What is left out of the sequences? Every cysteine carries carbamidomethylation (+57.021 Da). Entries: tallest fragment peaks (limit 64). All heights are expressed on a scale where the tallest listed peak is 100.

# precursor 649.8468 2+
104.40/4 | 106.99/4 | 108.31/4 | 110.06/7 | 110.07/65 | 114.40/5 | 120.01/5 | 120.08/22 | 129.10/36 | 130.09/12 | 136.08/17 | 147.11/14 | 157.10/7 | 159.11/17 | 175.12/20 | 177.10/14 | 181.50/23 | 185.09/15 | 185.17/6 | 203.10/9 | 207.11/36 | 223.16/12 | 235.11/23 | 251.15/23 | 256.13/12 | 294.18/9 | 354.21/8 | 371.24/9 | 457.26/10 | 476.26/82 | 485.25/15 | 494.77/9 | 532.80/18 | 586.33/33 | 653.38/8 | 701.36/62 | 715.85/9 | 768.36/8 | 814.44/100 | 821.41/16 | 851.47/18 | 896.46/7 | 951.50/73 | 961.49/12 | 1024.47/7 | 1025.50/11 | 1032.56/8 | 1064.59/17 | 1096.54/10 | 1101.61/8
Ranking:
1. SFIHLDNTPVR [99%]
Modified residues: none
Formula: C58H91N17O17
Calculated mass: 1297.6779 Da
Explained intensity: 65%
Bonds covered: 8 of 10
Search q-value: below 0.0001
Protein match: DnaJ protein, putative (TGME49_258390, A0A125YTQ1)
Protein positions: 318-328
Species: Toxoplasma gondii
Measured neutral mass: 1297.679 Da
Residues the ladder does not order: S1-F2, N7-T8
Peak identities: {"175.12": "y1", "371.24": "y3", "586.33": "y5", "701.36": "y6", "814.44": "y7", "951.50": "y8", "476.26": "y8²⁺", "1064.59": "y9", "532.80": "y9²⁺", "235.11": "b2", "485.25": "b4", "1025.50": "b9", "354.21": "y3-NH3", "207.11": "a2", "457.26": "a4", "223.16": "internal IH-CO", "251.15": "internal IH", "110.07": "H immonium", "120.08": "F immonium"}
Probable co-eluting peptide: RVPAEVAQHLPDEGM[Oxidation]KPSDFVEK, 4+, precursor 649.58. Ions: y1 147.11, y7 821.41, b8 851.47, y9 1096.54, b10 1101.61

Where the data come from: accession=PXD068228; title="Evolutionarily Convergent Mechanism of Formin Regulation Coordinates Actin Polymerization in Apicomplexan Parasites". Species: Toxoplasma gondii ME49. Sample conditions: strain: ME49; extract: in-gel tryptic digest. Proteolysis: trypsin. The instrument was Orbitrap Eclipse.